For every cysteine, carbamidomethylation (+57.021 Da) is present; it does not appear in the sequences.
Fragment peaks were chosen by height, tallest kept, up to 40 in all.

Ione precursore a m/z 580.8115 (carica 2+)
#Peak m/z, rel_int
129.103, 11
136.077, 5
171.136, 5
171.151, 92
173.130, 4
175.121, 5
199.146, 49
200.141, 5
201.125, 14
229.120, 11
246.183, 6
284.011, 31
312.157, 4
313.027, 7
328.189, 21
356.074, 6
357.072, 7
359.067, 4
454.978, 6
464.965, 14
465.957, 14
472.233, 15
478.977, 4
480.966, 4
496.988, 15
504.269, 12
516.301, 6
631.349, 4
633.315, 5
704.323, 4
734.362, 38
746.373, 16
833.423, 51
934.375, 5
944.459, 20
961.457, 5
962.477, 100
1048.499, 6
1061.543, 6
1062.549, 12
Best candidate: VVEVTEEEVK
Reliability: very strong, 99%
Modified residues: none
Calculated mass: 1159.5972 Da
Intensity explained: 68%
Bond coverage: 7 of 9
Source protein: Calcium/calmodulin-dependent protein kinase kinase 1 (CAMKK1, Q8N5S9)
Protein positions: 426-435
Taxon: Homo sapiens
Neutral mass: 1159.608 Da
Order not fixed by the main ion series: V9-K10
Assignments: 129.103 -> y1-H2O, 171.151 -> a2, 173.130 -> internal-VT-CO, 199.146 -> b2, 201.125 -> internal-VT, 229.120 -> internal-VE, 246.183 -> y2, 328.189 -> b3, 504.269 -> y4, 633.315 -> y5, 734.362 -> y6, 833.423 -> y7, 944.459 -> y8-H2O, 962.477 -> y8, 1061.543 -> y9

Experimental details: Origin (species): Homo sapiens. The data were collected using HCD fragmentation.